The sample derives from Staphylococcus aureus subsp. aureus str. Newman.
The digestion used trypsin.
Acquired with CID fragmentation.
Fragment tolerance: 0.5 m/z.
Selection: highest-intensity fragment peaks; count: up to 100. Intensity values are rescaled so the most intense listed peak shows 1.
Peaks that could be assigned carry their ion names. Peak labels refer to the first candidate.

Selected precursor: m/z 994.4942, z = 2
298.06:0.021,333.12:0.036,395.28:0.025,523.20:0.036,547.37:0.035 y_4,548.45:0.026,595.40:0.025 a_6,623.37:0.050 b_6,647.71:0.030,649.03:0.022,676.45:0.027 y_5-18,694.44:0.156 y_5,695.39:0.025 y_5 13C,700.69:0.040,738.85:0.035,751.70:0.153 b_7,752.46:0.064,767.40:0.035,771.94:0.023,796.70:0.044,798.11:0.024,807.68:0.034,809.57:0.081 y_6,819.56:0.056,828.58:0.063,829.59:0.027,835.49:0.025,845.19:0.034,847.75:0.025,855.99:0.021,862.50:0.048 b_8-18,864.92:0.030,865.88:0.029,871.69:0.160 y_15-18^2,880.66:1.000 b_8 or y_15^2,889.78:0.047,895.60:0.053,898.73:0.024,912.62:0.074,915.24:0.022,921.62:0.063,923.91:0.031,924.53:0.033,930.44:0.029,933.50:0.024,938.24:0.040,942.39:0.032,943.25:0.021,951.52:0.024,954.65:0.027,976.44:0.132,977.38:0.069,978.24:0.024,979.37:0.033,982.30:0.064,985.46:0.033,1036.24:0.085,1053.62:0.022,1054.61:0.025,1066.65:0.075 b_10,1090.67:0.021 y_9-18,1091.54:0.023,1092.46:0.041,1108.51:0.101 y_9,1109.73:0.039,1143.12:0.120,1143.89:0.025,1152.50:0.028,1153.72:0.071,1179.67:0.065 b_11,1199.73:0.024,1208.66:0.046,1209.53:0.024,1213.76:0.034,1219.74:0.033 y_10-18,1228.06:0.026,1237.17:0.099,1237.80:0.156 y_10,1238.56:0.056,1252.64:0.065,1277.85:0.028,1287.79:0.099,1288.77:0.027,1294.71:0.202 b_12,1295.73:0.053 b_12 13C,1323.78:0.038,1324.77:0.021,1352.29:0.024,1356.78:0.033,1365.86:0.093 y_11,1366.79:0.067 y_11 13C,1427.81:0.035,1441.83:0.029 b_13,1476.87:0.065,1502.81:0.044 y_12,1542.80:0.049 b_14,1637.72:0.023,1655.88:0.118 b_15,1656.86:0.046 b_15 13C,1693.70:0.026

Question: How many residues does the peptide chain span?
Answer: Number of residues: 17.

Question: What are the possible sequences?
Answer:
#1 IDAGEHKEDALDFTLWK (prob. 99%)